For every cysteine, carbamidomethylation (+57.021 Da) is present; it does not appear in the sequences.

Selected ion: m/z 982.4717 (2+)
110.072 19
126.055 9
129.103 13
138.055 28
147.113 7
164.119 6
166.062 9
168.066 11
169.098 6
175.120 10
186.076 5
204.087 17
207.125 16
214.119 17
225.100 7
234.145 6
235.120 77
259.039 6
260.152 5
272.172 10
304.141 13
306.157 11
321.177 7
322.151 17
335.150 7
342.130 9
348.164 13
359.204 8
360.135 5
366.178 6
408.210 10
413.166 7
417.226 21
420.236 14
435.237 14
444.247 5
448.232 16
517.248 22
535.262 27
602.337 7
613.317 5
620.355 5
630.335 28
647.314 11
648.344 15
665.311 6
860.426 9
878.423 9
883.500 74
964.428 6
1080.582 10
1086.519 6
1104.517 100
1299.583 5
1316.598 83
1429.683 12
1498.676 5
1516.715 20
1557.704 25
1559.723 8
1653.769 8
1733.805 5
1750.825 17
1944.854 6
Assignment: VNPHSLPDPEVNEQSSSK
Confidence: secure, 99%
Could also be: none
PTMs: none | Calculated mass: 1962.9283 Da | Share of listed intensity explained: 64% | Cleavages seen: 12 of 17 | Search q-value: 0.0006 | Source protein: Ribonucleases P/MRP protein subunit POP1 (POP1, Q99575) | Protein positions: 61-78 | Protein's organism: Homo sapiens | Observed mass: 1962.929 Da | Residues whose order the peaks leave open: V1-N2, P7-D8, P9-E10, V11-N12, E13-Q14
Fragment annotation:
  110.07 H immonium
  129.10 y1-H2O
  147.11 y1
  207.13 int(PH-CO)
  214.12 b2
  225.10 int(HS)
  234.15 y2
  235.12 int(PH)
  304.14 int(PHS-H2O)
  321.18 y3
  322.15 int(PHS)
  342.13 int(DPE)
  408.21 y4
  420.24 a4
  435.24 int(PHSL)
  448.23 b4
  517.25 b5-H2O
  535.26 b5
  620.36 a6
  630.34 b6-H2O
  647.31 int(PHSLPD)
  648.34 b6
  665.31 y6
  860.43 b8
  878.42 y8
  1086.52 b10
  1104.52 y10
  1316.60 y12
  1429.68 y13
  1516.72 y14
  1653.77 y15
  1733.81 y16-NH3
  1750.83 y16

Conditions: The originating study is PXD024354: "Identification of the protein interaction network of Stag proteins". The material is from Homo sapiens. Sample conditions: strain: HCT116 RAD21-mAID-mClover OsTIR1; material: chromatin-bound protein immunoprecipitate. Digestion enzyme: trypsin. Spectra from Q Exactive. Peaks come from MaxQuant's processed lists, in which most multiply charged fragments are given as 1+.